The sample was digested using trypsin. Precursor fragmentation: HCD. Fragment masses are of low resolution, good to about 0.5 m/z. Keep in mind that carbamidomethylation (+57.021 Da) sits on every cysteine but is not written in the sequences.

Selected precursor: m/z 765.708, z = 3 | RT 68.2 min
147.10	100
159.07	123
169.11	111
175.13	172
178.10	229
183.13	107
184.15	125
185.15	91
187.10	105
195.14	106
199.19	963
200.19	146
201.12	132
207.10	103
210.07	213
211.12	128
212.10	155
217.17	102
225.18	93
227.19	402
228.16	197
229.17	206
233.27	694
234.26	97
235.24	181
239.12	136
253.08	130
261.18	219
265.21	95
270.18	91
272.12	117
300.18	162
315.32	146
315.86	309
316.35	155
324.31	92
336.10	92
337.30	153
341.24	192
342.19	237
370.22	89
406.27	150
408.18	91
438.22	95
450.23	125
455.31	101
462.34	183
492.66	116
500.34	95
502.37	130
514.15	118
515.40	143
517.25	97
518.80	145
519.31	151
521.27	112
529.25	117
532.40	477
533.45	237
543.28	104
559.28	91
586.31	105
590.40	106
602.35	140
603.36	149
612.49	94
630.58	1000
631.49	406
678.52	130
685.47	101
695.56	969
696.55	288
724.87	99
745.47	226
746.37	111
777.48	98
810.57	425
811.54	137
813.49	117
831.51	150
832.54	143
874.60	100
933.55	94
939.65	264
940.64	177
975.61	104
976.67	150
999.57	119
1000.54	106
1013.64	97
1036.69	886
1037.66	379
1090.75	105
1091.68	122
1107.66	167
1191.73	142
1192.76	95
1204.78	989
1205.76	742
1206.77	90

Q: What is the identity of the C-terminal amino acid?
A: It is arginine (R).

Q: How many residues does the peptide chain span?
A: Residue count: 19.

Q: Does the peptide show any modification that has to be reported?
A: None to report.

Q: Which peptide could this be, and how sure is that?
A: FLYEDHTGKPAPEDYPLFR (very high, 99%)

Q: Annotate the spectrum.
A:
m/z 233.27: a2
m/z 515.40: y4-NH3
m/z 532.40: y4
m/z 630.58: b11 2+
m/z 678.52: y5-NH3
m/z 695.56: y5
m/z 696.55: y5 isotope
m/z 777.48: a6
m/z 810.57: y6
m/z 811.54: y6 isotope
m/z 939.65: y7
m/z 940.64: y7 isotope
m/z 1036.69: y8
m/z 1037.66: y8 isotope
m/z 1091.68: b9
m/z 1107.66: y9
m/z 1204.78: y10
m/z 1205.76: y10 isotope

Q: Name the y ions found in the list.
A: y4, y5, y6, y7, y8, y9 and y10.

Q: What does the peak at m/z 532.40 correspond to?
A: The peak at m/z 532.40 is the ion y4, which here means the last 4 residues (PLFR), charge 1+.

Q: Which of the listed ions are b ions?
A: b9 and b11.